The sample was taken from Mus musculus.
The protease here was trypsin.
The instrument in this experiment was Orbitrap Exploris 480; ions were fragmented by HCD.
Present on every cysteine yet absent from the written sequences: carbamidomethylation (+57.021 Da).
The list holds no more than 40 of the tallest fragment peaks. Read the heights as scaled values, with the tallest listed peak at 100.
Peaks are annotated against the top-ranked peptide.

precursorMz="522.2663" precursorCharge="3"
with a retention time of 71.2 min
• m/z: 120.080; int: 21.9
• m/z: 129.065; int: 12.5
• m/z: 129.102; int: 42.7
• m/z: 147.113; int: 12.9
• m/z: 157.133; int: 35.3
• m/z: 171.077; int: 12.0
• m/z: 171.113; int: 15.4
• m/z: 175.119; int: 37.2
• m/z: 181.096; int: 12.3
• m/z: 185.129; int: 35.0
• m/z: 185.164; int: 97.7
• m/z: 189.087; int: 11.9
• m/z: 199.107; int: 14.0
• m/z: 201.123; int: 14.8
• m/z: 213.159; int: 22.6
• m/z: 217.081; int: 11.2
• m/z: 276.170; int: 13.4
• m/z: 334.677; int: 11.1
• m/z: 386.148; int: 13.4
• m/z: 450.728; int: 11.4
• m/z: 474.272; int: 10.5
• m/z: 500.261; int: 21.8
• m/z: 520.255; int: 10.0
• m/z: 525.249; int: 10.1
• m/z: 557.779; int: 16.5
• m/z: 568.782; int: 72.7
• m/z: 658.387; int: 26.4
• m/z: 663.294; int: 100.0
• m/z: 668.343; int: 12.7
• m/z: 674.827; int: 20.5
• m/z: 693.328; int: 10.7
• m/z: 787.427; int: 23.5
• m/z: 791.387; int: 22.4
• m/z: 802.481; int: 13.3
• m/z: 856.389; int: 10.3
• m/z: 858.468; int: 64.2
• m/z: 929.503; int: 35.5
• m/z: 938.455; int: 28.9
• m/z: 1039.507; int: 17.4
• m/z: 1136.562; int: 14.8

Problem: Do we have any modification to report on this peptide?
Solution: No, there is none to report.

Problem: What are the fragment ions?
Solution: 663.294: y5, 185.164: a2, 568.782: y9(2+), 129.102: y1-H2O, 938.455: y7, 213.159: b2, 791.387: y6, 120.080: imm. F, 1039.507: y8, 171.113: int. PT-CO, 201.123: int. VT, 1136.562: y9, 199.107: int. PT, 386.148: int. PCQ, 276.170: int. FK, 147.113: y1, 181.096: int. PT-H2O, 189.087: int. TD-CO, 217.081: int. TD, 474.272: int. PTFK, 520.255: y8(2+)

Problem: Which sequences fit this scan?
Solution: LVTDPTFKPCQMK - near certain, 99%
Probable second peptide in the scan: LAAEQELIR (2+, m/z 521.80): 175.119: y1, 185.129: b2, 658.387: y5, 787.427: y6, 858.468: y7, 929.503: y8